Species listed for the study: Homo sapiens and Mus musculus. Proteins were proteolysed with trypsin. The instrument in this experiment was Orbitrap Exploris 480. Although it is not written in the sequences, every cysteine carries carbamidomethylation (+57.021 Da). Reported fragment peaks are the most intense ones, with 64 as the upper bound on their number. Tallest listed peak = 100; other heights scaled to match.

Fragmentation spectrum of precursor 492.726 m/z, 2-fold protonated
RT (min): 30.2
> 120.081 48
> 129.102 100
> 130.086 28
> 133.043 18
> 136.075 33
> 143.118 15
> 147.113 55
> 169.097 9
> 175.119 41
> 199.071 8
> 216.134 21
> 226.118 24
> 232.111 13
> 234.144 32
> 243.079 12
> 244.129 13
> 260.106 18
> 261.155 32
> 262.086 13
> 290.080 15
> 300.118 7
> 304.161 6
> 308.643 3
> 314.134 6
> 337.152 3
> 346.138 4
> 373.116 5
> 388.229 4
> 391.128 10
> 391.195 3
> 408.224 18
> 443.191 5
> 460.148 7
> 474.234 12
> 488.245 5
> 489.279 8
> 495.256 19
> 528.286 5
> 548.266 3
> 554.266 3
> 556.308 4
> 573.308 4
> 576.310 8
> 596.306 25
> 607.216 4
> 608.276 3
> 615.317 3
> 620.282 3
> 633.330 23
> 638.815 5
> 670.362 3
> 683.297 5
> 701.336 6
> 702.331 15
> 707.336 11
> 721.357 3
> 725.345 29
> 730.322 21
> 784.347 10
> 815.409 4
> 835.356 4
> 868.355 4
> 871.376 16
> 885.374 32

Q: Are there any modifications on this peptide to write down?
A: Modifications to report: none.

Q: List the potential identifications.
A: VCETSFNK
Probability: 99%

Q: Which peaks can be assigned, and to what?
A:
* 129.10 = y1-H2O
* 147.11 = y1
* 120.08 = imm. F
* 885.37 = y7
* 261.16 = y2
* 725.35 = y6
* 130.09 = y1-NH3
* 596.31 = y5
* 495.26 = y4
* 133.04 = imm. C(cam)
* 260.11 = b2
* 408.22 = y3
* 244.13 = y2-NH3
* 232.11 = a2
* 707.34 = y6-H2O
* 391.13 = int. CET
* 373.12 = int. CET-H2O
* 443.19 = y7^2+
* 868.36 = y7-NH3
* 391.20 = y3-NH3